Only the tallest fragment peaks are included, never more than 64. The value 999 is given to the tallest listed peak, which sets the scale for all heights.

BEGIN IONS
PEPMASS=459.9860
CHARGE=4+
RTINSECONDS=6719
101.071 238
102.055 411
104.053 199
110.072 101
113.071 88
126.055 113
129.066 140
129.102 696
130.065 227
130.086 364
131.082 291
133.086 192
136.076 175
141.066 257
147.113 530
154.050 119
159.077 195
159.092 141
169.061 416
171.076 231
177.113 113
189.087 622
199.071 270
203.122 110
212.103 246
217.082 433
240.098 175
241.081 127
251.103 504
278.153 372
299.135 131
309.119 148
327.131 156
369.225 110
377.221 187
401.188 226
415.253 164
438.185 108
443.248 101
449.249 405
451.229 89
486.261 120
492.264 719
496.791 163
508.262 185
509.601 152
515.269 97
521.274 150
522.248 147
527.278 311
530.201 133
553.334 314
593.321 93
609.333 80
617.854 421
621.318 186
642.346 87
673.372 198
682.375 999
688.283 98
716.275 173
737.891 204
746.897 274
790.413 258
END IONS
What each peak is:
147.113,y1
278.153,y2
377.221,y3
508.262,y4
496.791,y8^2+
553.334,y9^2+
369.225,y9^3+
617.854,y10^2+
682.375,y11^2+
746.897,y12^2+
790.413,y13^2+
527.278,y13^3+
129.102,y1-18
130.086,y1-17
673.372,y11-18^2+
737.891,y12-18^2+
169.061,b2-18
240.098,b3-18
327.131,b4-18
102.055,a1
159.077,a2
101.071,internal GA-28
129.066,internal GA
189.087,internal SE-28
199.071,internal SE-18
217.082,internal SE
104.053,imm(M)
Best hit: EGASEEEIRLSKMVMK (confidence 99%)
Mods: none
Molecular formula: C76H133N21O27S2
Calculated mass: 1835.9121 Da
Intensity explained: 57%
Bond coverage: 10 of 15
Protein: Liver carboxylesterase 1 (CES1, P23141)
Position in protein: 483-498
Observed mass: 1835.915 Da

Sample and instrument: Taxon: Homo sapiens. Recorded for this sample: method: Q Exactive, LC-MS/MS. The proteins underwent trypsin digestion. Peptides were fragmented with HCD.